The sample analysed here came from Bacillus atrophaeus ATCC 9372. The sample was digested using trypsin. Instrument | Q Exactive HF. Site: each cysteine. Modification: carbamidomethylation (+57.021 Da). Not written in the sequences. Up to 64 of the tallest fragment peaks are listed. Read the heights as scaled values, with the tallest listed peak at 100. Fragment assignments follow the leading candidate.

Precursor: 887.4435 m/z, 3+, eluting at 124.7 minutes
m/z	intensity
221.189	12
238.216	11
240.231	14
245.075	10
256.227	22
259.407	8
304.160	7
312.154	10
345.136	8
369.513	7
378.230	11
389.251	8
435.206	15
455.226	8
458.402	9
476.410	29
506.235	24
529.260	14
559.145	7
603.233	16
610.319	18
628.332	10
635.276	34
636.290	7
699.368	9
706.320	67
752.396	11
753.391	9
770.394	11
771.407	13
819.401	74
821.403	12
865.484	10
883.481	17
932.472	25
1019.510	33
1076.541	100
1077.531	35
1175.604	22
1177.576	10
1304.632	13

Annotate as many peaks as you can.
mz,ion
304.160,y2
435.206,y3
506.235,y4
635.276,y5
706.320,y6
819.401,y7
932.472,y8
1019.510,y9
1076.541,y10
1175.604,y11
1304.632,y12
529.260,b5
628.332,b6
699.368,b7
770.394,b8
883.481,b9
312.154,b3-H2O
610.319,b6-H2O
752.396,b8-H2O
753.391,b8-NH3
865.484,b9-H2O
245.075,internal-DE
345.136,internal-SAAD

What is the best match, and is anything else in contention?
ESIAQVAAISAADEEVGSLIAEAMER
Estimated confidence: 99%

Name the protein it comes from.
Chaperonin GroEL (groEL, A0ABM5LTA9), residues 141 to 166.